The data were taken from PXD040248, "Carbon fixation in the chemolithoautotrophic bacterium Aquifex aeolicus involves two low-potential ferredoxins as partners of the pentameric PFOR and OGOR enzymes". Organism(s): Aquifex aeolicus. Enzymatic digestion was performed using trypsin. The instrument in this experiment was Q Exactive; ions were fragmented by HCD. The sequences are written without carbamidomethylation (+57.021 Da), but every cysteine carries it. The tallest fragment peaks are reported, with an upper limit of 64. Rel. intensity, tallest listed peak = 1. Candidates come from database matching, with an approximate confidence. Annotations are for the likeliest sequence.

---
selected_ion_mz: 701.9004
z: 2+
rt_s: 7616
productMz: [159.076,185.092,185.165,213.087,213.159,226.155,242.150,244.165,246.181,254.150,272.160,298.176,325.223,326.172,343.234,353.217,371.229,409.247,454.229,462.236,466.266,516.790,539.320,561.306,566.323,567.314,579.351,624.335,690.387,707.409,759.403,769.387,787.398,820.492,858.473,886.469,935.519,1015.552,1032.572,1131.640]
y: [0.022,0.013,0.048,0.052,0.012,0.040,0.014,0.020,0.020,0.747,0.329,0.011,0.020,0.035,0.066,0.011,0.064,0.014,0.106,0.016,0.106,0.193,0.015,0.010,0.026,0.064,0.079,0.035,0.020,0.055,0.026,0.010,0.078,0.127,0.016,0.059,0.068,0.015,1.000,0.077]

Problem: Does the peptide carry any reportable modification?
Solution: Modifications to report: none.

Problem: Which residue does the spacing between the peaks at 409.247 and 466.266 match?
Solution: The difference is 57.019, which corresponds to glycine (G), residue mass 57.021.

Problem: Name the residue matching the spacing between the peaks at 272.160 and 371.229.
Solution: Gap: 99.069 | Match: valine (V) | Residue mass: 99.068

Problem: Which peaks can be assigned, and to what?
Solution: 246.181 is y2 +VK | 409.247 is y3 +Y | 466.266 is y4 +G | 579.351 is y5 +I | 707.409 is y6 +Q | 820.492 is y7 +I | 935.519 is y8 +D | 1032.572 is y9 +P | 516.790 is y9²⁺ | 1131.640 is y10 +V | 566.323 is y10²⁺ | 159.076 is b2 +GT | 272.160 is b3 +I | 371.229 is b4 +V | 690.387 is y6-NH3 | 1015.552 is y9-NH3 | 254.150 is b3-H2O | 353.217 is b4-H2O | 244.165 is a3 | 343.234 is a4 | 185.092 is internal PD-CO | 185.165 is internal IV-CO | 213.087 is internal PD | 213.159 is internal IV | 242.150 is internal IQ | 326.172 is internal PDI | 454.229 is internal PDIQ | 462.236 is internal QIGY | 567.314 is internal PDIQI | 624.335 is internal PDIQIG

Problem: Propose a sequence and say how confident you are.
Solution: GTIVPDIQIGYVK
ID confidence: secure